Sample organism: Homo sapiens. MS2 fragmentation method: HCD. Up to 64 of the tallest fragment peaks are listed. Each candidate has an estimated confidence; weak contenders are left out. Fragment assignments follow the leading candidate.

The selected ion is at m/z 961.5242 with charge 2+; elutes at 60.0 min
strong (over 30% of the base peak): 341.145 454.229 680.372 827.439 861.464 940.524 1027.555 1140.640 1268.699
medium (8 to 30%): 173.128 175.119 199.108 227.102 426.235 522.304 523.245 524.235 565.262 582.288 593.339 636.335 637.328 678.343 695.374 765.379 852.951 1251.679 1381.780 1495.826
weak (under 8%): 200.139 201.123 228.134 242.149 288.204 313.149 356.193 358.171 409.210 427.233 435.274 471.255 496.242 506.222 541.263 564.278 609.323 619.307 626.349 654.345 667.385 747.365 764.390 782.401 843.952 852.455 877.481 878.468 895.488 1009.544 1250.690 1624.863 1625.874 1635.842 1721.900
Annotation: 175.119: y1 +R, 288.204: y2 +L, 435.274: y3 +F, 522.304: y4 +S, 593.339: y5 +A, 680.372: y6 +S, 827.439: y7 +F, 940.524: y8 +L, 1027.555: y9 +S, 1140.640: y10 +L, 1268.699: y11 +Q, 1381.780: y12 +I, 1495.826: y13 +N, 1624.863: y14 +E, 861.464: y15^2 +P, 201.123: b2 +SL, 541.263: b5 +PEN, 654.345: b6 +I, 782.401: b7 +Q, 895.488: b8 +L, 1009.544: y9-H2O, 1250.690: y11-H2O, 1251.679: y11-NH3, 852.455: y15-H2O^2, 852.951: y15-NH3^2, 409.210: b4-H2O, 523.245: b5-H2O, 524.235: b5-NH3, 636.335: b6-H2O, 764.390: b7-H2O, 765.379: b7-NH3, 877.481: b8-H2O, 878.468: b8-NH3, 173.128: a2, 626.349: a6, 199.108: int(PE-CO), 200.139: int(NI-CO), 227.102: int(PE), 228.134: int(NI), 242.149: int(IQ), 341.145: int(PEN), 356.193: int(NIQ), 454.229: int(LPEN), 582.288: int(PENIQ), 695.374: int(PENIQL), 1625.874: y14 13C
Rank 1: SLPENIQLSLFSASFLR
Certainty: 0.99
Alternatives: none close
Modifications: none
Theoretical neutral mass: 1921.0309 Da
Precursor mass error: +1.5 ppm
Matched intensity: 88%
From protein: FAD-dependent oxidoreductase domain-containing protein 1 (FOXRED1, Q96CU9)
Neutral mass: 1921.034 Da